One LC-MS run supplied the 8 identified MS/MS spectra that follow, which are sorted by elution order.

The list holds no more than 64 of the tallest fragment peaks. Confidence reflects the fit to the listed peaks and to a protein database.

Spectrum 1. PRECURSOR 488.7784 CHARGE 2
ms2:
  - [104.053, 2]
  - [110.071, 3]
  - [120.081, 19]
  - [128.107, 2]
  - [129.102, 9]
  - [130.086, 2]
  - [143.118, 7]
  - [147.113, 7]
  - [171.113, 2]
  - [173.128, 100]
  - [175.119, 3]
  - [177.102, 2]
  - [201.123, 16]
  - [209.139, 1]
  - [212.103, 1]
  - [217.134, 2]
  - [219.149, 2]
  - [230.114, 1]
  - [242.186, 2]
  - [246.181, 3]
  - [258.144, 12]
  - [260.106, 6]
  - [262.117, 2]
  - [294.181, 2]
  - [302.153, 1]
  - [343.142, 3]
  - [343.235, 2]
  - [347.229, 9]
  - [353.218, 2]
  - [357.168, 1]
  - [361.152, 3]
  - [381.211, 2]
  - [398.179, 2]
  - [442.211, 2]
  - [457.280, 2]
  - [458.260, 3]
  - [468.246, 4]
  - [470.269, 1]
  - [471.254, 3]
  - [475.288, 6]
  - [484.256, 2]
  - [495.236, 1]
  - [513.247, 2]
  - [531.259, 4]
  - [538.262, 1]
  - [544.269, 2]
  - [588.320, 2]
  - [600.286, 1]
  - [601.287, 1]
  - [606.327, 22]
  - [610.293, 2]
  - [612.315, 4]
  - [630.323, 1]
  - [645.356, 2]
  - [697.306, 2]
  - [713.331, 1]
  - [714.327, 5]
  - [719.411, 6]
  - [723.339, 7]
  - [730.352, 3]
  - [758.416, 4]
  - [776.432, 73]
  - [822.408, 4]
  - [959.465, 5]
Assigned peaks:
mz,ion
147.113,y1
246.181,y2
347.229,y3
475.288,y4
606.327,y5
719.411,y6
776.432,y7
201.123,b2
258.144,b3
630.323,b6
129.102,y1-H2O
130.086,y1-NH3
457.280,y4-H2O
458.260,y4-NH3
588.320,y5-H2O
758.416,y7-H2O
353.218,b4-H2O
484.256,b5-H2O
612.315,b6-H2O
173.128,a2
143.118,int LG-CO
171.113,int LG
212.103,int QT-H2O
230.114,int QT
260.106,int MQ
302.153,int GIM
343.142,int MQT-H2O
361.152,int MQT
104.053,immonium M
Candidate sequences:
1) SLGIMQTVK - very high
Mass error: -0.1 ppm
Cleavages seen: 7 of 8

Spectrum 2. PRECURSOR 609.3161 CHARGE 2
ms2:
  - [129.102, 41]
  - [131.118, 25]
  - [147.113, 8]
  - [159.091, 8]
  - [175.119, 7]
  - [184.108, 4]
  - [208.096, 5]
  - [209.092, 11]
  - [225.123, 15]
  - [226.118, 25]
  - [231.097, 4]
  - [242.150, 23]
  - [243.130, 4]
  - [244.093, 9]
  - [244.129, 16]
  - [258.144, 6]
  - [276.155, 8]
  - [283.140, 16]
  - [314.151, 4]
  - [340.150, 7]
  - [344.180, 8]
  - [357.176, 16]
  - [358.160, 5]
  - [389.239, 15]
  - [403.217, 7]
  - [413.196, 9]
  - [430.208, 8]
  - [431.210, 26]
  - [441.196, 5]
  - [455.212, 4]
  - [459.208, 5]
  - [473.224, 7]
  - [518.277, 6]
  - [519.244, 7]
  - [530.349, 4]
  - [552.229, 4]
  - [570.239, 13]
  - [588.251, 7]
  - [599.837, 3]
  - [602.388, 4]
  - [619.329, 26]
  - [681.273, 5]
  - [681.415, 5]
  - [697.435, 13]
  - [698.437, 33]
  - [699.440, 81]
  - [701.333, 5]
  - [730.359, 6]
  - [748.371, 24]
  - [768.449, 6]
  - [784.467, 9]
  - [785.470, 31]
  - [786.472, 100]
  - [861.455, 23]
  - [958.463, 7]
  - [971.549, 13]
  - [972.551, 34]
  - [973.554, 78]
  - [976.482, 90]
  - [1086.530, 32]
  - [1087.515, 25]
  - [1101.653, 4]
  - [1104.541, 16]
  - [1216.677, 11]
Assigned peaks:
mz,ion
147.113,y1
276.155,y2
389.239,y3
518.277,y4
619.329,y5
748.371,y6
861.455,y7
976.482,y8
1104.541,y9
242.150,b2
357.176,b3
129.102,y1-H2O
258.144,y2-H2O
730.359,y6-H2O
958.463,y8-H2O
1086.530,y9-H2O
1087.515,y9-NH3
225.123,b2-NH3
340.150,b3-NH3
344.180,int LET
358.160,int DLE
459.208,int DLET
473.224,int LETE
Candidate sequences:
1) IQDLETELEK - very high
Mass error: -0.9 ppm
Cleavages seen: 9 of 9

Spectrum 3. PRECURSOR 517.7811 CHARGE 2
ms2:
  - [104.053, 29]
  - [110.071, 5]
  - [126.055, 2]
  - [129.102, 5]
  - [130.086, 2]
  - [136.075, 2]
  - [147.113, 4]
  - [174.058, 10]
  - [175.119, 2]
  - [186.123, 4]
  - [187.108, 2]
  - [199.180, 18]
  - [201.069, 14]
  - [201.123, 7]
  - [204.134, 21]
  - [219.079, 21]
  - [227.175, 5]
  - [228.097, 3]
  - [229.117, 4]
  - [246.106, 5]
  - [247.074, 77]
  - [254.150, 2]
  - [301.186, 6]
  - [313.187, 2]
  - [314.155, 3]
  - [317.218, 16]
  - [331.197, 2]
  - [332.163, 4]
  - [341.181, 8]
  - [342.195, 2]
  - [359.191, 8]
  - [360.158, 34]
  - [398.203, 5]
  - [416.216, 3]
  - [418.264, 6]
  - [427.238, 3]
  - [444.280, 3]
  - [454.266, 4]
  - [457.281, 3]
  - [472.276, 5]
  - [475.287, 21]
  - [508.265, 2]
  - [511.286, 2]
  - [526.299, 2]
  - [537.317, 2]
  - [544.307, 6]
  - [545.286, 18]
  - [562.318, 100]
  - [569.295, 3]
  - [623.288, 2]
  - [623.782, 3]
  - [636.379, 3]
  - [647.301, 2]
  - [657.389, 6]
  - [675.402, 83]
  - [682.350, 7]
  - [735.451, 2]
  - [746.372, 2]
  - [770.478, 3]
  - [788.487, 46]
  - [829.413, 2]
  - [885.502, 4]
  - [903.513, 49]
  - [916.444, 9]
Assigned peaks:
mz,ion
147.113,y1
204.134,y2
317.218,y3
418.264,y4
475.287,y5
562.318,y6
675.402,y7
788.487,y8
903.513,y9
247.074,b2
360.158,b3
129.102,y1-H2O
130.086,y1-NH3
186.123,y2-H2O
187.108,y2-NH3
457.281,y5-H2O
544.307,y6-H2O
545.286,y6-NH3
657.389,y7-H2O
770.478,y8-H2O
885.502,y9-H2O
219.079,a2
332.163,a3
199.180,int II-CO
201.123,int IS
227.175,int II
228.097,int SGT-H2O
229.117,int DI
246.106,int SGT
359.191,int ISGT
104.053,immonium M
Candidate sequences:
1) MDIISGTLGK - very high
Mass error: -0.1 ppm
Cleavages seen: 9 of 9

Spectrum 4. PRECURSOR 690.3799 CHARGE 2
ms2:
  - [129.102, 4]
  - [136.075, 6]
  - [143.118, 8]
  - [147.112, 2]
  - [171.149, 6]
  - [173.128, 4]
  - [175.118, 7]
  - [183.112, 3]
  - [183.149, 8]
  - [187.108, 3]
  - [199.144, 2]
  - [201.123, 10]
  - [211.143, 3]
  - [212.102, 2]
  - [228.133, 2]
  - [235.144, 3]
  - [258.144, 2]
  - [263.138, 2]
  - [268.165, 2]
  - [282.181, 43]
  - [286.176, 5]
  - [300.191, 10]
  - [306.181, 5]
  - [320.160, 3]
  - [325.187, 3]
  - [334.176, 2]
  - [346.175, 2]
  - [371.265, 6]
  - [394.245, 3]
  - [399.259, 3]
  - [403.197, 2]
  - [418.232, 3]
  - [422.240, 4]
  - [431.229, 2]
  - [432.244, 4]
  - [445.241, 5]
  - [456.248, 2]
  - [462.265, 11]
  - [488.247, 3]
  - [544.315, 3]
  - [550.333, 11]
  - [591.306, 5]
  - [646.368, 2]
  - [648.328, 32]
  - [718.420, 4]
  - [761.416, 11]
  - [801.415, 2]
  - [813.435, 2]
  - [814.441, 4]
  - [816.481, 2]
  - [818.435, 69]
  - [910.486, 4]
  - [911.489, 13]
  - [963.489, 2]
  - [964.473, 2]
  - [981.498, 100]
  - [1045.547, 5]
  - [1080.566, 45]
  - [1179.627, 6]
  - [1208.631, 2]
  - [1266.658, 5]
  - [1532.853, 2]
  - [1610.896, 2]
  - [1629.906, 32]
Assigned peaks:
mz,ion
175.118,y1
462.265,y4
591.306,y5
648.328,y6
761.416,y7
818.435,y8
981.498,y9
1080.566,y10
1179.627,y11
1266.658,y12
201.123,b2
300.191,b3
399.259,b4
445.241,y4-NH3
801.415,y8-NH3
963.489,y9-H2O
964.473,y9-NH3
183.112,b2-H2O
282.181,b3-H2O
544.315,b5-H2O
173.128,a2
371.265,a4
171.149,int VV-CO
187.108,int SV
199.144,int VV
228.133,int GIG
235.144,int VY-CO
263.138,int VY
268.165,int SVV-H2O
286.176,int SVV
320.160,int VYG
334.176,int YGI
136.075,immonium Y
Candidate sequences:
1) LSVVYGIGESTVR - very high
Mass error: -0.3 ppm
Cleavages seen: 10 of 12

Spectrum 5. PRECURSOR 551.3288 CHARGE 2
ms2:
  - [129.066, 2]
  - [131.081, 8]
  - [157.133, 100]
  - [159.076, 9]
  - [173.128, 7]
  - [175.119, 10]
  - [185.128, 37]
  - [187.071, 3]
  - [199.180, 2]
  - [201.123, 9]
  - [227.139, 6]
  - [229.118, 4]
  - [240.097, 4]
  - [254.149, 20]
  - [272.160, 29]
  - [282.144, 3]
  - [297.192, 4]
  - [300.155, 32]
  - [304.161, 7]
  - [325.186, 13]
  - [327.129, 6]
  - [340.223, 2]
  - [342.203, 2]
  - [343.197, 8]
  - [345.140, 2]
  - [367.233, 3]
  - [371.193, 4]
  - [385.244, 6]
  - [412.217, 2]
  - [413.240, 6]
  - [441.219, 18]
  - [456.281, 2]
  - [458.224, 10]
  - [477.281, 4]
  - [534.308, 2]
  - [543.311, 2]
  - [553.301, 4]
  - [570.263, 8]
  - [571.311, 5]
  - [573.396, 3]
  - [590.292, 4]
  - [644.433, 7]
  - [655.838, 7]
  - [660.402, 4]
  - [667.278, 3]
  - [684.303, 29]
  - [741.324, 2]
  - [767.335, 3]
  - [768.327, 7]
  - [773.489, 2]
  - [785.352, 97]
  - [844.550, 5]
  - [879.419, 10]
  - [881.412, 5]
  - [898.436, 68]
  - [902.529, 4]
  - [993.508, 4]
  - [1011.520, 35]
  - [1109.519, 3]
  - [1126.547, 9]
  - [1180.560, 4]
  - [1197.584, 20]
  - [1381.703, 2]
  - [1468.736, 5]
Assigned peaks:
mz,ion
573.396,y5
644.433,y6
844.550,y8
345.140,b3
458.224,b4
240.097,b2-H2O
327.129,b3-H2O
Candidate sequences:
1) EQSLALSILK - high
Mass error: -1.0 ppm
Cleavages seen: 4 of 9

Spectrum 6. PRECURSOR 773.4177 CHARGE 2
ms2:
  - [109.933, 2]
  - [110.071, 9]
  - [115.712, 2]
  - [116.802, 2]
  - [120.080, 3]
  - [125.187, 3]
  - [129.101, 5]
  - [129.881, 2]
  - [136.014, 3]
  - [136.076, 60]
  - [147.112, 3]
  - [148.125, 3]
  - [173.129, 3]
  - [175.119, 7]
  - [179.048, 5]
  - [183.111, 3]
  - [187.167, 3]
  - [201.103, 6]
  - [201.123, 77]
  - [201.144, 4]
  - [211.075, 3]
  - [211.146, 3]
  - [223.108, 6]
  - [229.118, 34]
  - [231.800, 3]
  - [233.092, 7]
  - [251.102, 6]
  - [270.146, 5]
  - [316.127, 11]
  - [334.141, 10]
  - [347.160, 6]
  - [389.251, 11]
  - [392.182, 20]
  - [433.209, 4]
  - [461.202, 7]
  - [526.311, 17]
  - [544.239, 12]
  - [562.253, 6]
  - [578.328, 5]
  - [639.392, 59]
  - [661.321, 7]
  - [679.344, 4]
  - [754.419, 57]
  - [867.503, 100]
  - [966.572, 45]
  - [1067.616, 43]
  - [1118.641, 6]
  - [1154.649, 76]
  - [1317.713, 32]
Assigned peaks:
mz,ion
175.119,y1
389.251,y3
526.311,y4
639.392,y5
754.419,y6
867.503,y7
966.572,y8
1067.616,y9
1154.649,y10
1317.713,y11
229.118,b2
392.182,b3
461.202,b4-H2O
562.253,b5-H2O
661.321,b6-H2O
201.123,a2
223.108,int YS-CO
233.092,int YS-H2O
251.102,int YS
110.071,immonium H
136.076,immonium Y
Candidate sequences:
1) DIYSTVIDIHTLR - very high
Mass error: +0.6 ppm
Cleavages seen: 10 of 12

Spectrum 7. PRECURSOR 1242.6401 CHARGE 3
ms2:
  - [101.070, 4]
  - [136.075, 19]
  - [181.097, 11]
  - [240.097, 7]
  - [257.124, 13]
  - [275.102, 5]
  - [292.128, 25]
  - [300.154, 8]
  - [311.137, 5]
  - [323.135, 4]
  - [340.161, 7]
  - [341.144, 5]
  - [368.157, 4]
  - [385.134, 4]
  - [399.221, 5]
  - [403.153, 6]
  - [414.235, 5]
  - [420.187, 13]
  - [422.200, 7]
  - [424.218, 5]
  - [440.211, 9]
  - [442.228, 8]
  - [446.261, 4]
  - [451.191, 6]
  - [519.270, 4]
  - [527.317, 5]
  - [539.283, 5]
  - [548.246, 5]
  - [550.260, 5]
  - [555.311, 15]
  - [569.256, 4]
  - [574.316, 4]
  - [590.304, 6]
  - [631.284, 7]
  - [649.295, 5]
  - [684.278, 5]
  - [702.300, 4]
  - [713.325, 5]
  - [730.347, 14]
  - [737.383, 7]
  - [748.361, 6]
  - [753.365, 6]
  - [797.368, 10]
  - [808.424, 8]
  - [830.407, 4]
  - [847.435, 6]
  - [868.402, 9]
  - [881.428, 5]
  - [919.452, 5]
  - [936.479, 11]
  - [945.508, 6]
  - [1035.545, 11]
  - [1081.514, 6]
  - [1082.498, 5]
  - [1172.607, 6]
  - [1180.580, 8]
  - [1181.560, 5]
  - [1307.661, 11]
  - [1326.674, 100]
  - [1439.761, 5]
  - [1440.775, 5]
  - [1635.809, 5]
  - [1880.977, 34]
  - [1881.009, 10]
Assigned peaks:
mz,ion
446.261,y4
574.316,y5
737.383,y6
808.424,y7
936.479,y8
1035.545,y9
1172.607,y10
1326.674,y12
1439.761,y13
1880.977,y18
292.128,b2
420.187,b3
548.246,b4
649.295,b5
748.361,b6
847.435,b7
919.452,y8-NH3
275.102,b2-NH3
631.284,b5-H2O
730.347,b6-H2O
830.407,b7-NH3
257.124,int QQ
300.154,int AID
399.221,int VAID
442.228,int PGSSL
519.270,int PGHVQ
555.311,int PGSSLL
590.304,int PGHVQA
101.070,immonium Q
136.075,immonium Y
1440.775,y13 13C
Candidate sequences:
1) YQQQTVVAIDLAGDETIPGSSLLPGHVQAYQEAVK - high
Mass error: +1.0 ppm
Cleavages seen: 16 of 34

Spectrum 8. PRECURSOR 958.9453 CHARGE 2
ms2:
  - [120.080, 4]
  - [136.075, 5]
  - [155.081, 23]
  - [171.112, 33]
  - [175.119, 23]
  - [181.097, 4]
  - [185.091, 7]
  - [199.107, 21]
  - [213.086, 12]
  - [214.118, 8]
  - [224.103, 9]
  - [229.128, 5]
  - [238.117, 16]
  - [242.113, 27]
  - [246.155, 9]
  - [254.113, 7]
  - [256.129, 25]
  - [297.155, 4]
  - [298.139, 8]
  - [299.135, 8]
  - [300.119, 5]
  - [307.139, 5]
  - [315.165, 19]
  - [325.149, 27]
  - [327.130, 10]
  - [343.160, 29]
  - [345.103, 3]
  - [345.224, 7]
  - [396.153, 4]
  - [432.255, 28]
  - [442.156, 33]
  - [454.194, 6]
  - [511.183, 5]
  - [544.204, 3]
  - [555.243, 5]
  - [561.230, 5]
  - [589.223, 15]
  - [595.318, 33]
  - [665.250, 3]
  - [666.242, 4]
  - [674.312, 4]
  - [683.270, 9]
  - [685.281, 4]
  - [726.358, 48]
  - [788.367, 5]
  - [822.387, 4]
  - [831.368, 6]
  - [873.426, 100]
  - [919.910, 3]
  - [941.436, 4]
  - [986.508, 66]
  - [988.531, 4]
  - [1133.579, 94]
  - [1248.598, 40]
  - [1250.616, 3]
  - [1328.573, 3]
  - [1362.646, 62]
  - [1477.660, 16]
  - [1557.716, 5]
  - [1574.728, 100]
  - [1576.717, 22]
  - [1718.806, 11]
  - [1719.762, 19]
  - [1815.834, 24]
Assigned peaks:
mz,ion
175.119,y1
246.155,y2
345.224,y3
432.255,y4
595.318,y5
726.358,y6
873.426,y7
986.508,y8
1133.579,y9
1248.598,y10
1362.646,y11
1574.728,y13
1815.834,y16
199.107,b2
256.129,b3
343.160,b4
555.243,b6
229.128,y2-NH3
181.097,b2-H2O
238.117,b3-H2O
325.149,b4-H2O
171.112,a2
315.165,a4
155.081,int PG
185.091,int SP
213.086,int PD
224.103,int PGS-H2O
242.113,int PGS
300.119,int SPD
327.130,int PDN
345.103,int DND
442.156,int PDND
454.194,int PGSPD
589.223,int PDNDF
120.080,immonium F
136.075,immonium Y
Candidate sequences:
1) TPGSPDNDFLFMYSVAR - very high
Mass error: -0.7 ppm
Cleavages seen: 15 of 16

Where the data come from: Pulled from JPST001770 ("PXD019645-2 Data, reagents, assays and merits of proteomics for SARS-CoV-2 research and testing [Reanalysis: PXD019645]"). Digestion protease: trypsin. Note that the instrument was Orbitrap Fusion Lumos.